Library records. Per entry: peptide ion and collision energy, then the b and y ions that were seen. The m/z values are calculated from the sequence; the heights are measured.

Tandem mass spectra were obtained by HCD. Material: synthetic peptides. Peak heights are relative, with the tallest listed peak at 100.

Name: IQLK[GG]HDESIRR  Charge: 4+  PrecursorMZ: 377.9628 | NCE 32
175.119	23 [y1]
222.656	1 [y3²⁺]
242.150	10 [b2]
266.172	16 [y4²⁺]
304.826	7 [y7³⁺]
330.693	55 [y5²⁺]
385.539	4 [y8³⁺]
388.206	34 [y6²⁺]
423.234	7 [y9³⁺]
445.577	1 [b10³⁺]
456.736	100 [y7²⁺]
531.336	3 [y4]
577.805	22 [y8²⁺]
634.347	4 [y9²⁺]
660.379	5 [y5]
775.406	3 [y6]

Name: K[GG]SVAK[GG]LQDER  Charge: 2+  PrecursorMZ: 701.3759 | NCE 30
175.119	15 [y1]
304.162	81 [y2]
330.177	27 [b2]
419.188	23 [y3]
429.246	41 [b3]
500.283	24 [b4]
547.247	34 [y4]
660.331	58 [y5]
742.421	34 [b5]
855.505	20 [b6]
902.469	54 [y6]
973.506	100 [y7]
1072.575	80 [y8]
1098.590	27 [b8]
1159.607	39 [y9]

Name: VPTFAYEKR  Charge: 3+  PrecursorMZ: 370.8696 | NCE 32
175.119	45 [y1]
197.128	4 [b2]
298.164	7 [y4²⁺]
303.214	55 [y2]
333.682	12 [y5²⁺]
407.216	21 [y6²⁺]
432.257	25 [y3]
457.740	17 [y7²⁺]
506.267	4 [y8²⁺]
595.320	50 [y4]
666.357	100 [y5]
813.425	57 [y6]
914.473	43 [y7]

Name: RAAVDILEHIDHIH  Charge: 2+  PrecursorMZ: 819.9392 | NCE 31
156.077	54 [y1]
269.161	17 [y2]
406.220	21 [y3]
503.277	13 [b9²⁺]
513.278	26 [b5]
521.247	10 [y4]
559.819	5 [b10²⁺]
617.333	44 [b11²⁺]
626.362	5 [b6]
634.331	3 [y5]
685.862	100 [b12²⁺]
739.446	4 [b7]
742.404	56 [b13²⁺]
771.390	6 [y6]
868.489	17 [b8]
900.432	3 [y7]
1005.548	11 [b9]
1013.516	3 [y8]
1118.632	13 [b10]
1126.600	7 [y9]
1233.659	30 [b11]
1370.718	8 [b12]
1483.802	9 [b13]

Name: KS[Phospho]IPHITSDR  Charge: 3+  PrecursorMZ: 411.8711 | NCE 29
175.119	30 [y1]
290.146	2 [y2]
296.101	1 [b2]
296.158	1 [y5²⁺]
322.152	12 [b5²⁺]
364.688	16 [y6²⁺]
377.178	14 [y3]
413.214	57 [y7²⁺]
469.756	3 [y8²⁺]
478.226	100 [y4]
591.310	62 [y5]
643.296	2 [b5]
728.369	14 [y6]
825.421	11 [y7]

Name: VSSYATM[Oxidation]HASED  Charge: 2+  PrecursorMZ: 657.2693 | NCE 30
134.045	14 [y1]
187.108	82 [b2]
263.087	10 [y2]
274.140	12 [b3]
350.119	12 [y3]
520.703	24 [y9²⁺]
558.215	46 [y5]
705.251	18 [y6]
806.299	66 [y7]
877.336	100 [y8]
1040.399	36 [y9]
1051.451	11 [b10]
1127.431	72 [y10]
1214.463	49 [y11]

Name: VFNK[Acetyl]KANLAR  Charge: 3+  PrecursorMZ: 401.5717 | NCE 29
175.119	53 [y1]
246.156	11 [y2]
336.711	12 [y6²⁺]
421.764	52 [y7²⁺]
473.283	28 [y4]
478.785	63 [y8²⁺]
479.279	17 [b8²⁺]
544.320	100 [y5]
552.320	87 [y9²⁺]
672.415	68 [y6]
842.521	13 [y7]

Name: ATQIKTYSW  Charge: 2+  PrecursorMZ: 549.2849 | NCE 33
173.092	39 [b2]
205.097	100 [y1]
292.129	79 [y2]
301.151	32 [b3]
414.235	15 [b4]
455.193	5 [y3]
463.243	4 [y7²⁺]
513.766	2 [y8²⁺]
542.330	3 [b5]
556.240	5 [y4]
643.377	12 [b6]
684.335	69 [y5]
797.419	60 [y6]
806.441	8 [b7]
893.473	12 [b8]
925.478	23 [y7]
1026.526	2 [y8]